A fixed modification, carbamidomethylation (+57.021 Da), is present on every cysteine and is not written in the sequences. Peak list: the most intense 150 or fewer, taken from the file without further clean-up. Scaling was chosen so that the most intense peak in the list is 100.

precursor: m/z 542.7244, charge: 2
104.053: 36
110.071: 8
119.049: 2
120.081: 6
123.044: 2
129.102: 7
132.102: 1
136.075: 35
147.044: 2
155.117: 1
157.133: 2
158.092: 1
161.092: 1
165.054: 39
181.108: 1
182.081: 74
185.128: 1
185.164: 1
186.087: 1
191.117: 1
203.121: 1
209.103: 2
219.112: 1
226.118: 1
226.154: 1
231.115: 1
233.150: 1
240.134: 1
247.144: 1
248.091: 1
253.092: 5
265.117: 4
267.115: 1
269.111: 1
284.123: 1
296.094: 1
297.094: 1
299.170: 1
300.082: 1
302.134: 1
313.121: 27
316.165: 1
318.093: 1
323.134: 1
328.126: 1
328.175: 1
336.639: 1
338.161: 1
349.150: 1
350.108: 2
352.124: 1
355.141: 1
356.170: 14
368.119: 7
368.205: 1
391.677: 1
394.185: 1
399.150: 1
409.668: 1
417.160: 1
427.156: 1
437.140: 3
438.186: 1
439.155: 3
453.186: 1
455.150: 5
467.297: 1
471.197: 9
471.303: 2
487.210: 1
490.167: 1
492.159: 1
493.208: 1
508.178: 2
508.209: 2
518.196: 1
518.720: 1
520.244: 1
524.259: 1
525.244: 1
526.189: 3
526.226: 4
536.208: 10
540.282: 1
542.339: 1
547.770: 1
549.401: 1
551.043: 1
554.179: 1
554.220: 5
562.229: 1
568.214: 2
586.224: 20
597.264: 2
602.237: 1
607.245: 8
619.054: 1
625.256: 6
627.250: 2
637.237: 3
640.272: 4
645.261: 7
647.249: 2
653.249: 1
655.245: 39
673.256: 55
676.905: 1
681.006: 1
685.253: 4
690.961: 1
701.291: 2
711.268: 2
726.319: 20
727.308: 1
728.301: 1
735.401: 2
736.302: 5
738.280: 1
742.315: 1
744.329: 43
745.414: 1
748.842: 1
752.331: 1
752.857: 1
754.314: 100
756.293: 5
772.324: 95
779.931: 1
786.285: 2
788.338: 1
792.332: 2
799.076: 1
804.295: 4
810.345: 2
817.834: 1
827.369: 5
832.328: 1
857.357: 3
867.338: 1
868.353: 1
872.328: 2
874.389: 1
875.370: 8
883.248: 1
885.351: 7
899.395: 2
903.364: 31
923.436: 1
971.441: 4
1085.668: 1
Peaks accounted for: y1 +Y (182.081) | y2 +M (313.121) | b2 +FA (219.112) | b3 +H (356.170) | b4 +D (471.197) | b5 +D (586.224) | b6 +S (673.256) | b7 +V (772.324) | b8 +M (903.364) | y6-H2O (711.268) | b3-H2O (338.161) | b4-H2O (453.186) | b5-H2O (568.214) | b6-H2O (655.245) | b6-H2O++ (328.126) | b7-H2O (754.314) | b8-H2O (885.351) | a2 (191.117) | a3 (328.175) | a6 (645.261) | a7 (744.329) | a8 (875.370) | int. AH-CO (181.108) | int. VM-CO (203.121) | int. AH (209.103) | int. VM (231.115) | int. HD (253.092) | int. DSV-H2O (284.123) | int. DDS-H2O (300.082) | int. DSV (302.134) | int. DDS (318.093) | int. HDD (368.119) | int. DDSV (417.160) | int. AHDD (439.155) | int. HDDS (455.150) | imm M (104.053) | imm H (110.071) | imm F (120.081) | imm Y (136.075)
Matches:
1. FAHDDSVMY	confident, 99%
Backbone bonds with an ion: 7 of 8; Protein match: WD repeat-containing protein 3 (WDR3, Q9UNX4); Position in protein: 630-638; Neutral mass: 1083.434 Da

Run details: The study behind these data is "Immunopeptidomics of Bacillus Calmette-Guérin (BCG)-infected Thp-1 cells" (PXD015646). Enzyme: none (no digestion step). Spectrometer: Orbitrap Fusion Lumos.